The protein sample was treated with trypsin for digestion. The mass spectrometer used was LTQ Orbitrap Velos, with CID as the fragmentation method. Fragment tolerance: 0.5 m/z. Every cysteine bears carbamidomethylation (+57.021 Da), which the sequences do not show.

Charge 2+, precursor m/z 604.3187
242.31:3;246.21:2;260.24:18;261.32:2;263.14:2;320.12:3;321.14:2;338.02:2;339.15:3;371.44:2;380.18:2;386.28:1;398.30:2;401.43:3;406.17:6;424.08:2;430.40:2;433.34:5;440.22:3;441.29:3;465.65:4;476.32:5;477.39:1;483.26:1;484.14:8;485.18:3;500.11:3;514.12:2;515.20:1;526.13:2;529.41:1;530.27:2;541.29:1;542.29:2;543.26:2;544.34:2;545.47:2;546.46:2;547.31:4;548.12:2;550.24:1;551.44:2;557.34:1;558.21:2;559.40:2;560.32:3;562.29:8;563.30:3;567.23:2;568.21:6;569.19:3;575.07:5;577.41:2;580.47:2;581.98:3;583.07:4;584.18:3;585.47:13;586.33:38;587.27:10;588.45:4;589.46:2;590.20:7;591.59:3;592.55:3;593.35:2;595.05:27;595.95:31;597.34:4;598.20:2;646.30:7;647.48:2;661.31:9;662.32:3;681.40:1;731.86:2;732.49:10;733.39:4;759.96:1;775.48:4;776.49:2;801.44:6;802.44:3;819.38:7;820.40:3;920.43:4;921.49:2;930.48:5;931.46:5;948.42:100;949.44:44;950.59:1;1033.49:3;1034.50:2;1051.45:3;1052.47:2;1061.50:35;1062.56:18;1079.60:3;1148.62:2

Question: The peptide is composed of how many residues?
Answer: Length: 10 residues.

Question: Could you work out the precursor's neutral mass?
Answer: 1206.623 Da, found by subtracting 1.00728 from the m/z and multiplying the difference by 2.

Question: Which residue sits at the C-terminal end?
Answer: Lysine (K).

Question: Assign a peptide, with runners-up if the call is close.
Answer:
1. RFEEVASEIK [high]

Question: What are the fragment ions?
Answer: 260.24 (y2), 433.34 (b3), 476.32 (y4), 477.39 (y4 iso1), 544.34 (b4-H2O), 547.31 (y5), 548.12 (y5 iso1), 562.29 (b4), 563.30 (b4 iso1), 595.05 (p-H2O(2+)), 646.30 (y6), 647.48 (y6 iso1), 661.31 (b5), 662.32 (b5 iso1), 732.49 (b6), 733.39 (b6 iso1), 775.48 (y7), 776.49 (y7 iso1), 801.44 (b7-H2O), 819.38 (b7), 820.40 (b7 iso1), 920.43 (a8), 930.48 (b8-H2O), 931.46 (b8-NH3), 948.42 (b8), 949.44 (b8 iso1), 1051.45 (y9), 1052.47 (y9 iso1), 1061.50 (b9), 1062.56 (b9 iso1)

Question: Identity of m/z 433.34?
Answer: The ion at m/z 433.34 is b3, corresponding to the first 3 residues (RFE), charge 1+.

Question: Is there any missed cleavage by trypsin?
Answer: 1, located after R1.

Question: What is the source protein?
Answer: Chaperone protein DnaK (dnaK, P0C922), residues 76 to 85.